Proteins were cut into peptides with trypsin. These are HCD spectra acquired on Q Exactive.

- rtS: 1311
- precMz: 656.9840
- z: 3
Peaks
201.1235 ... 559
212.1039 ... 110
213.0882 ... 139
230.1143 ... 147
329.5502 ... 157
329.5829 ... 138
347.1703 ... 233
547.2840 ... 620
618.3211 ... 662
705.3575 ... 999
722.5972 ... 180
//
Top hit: [Acetyl]-DIQM[Oxidation]TQTTSSLSASLGDR
Certainty: low
Peak identities: 705.36 -> y7; 618.32 -> y6; 547.28 -> y5; 201.12 -> internal SL; 347.17 -> y3; 230.11 -> internal TQ; 212.10 -> internal TQ-H2O